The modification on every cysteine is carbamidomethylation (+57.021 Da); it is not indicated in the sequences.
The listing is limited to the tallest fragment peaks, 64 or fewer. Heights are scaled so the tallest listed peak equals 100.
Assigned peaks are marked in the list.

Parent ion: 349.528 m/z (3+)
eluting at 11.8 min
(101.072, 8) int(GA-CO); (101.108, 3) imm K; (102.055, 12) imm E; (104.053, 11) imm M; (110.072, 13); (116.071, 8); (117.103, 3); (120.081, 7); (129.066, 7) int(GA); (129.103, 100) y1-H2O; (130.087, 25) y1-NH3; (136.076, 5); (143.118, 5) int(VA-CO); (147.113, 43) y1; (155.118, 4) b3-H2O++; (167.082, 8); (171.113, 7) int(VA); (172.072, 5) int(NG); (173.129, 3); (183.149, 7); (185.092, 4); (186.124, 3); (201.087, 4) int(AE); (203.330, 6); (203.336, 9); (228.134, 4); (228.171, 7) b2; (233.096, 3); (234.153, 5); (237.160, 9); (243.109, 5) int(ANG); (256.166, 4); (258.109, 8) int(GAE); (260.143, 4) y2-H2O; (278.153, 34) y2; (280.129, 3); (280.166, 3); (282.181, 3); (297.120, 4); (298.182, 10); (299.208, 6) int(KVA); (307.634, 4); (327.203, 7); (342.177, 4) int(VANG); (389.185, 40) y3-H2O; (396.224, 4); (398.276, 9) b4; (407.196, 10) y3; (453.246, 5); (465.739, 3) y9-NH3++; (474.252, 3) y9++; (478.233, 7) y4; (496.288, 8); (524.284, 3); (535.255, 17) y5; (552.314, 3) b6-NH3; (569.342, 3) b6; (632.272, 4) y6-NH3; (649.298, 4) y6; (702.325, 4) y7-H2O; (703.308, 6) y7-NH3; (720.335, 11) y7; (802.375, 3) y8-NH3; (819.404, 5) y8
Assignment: VKVANGAEMK (99%)
Mods: none
Elemental formula: C44H79N13O14S
Explained intensity: 74%
From protein: Retroviral-like aspartic protease 1 (ASPRV1, Q53RT3)
Taxon: Homo sapiens

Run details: Species of origin: Homo sapiens. Recorded for this sample: strain: HEK293; material: cells; method: SILAC labelling; fraction: 01. Tandem mass spectra were obtained by HCD.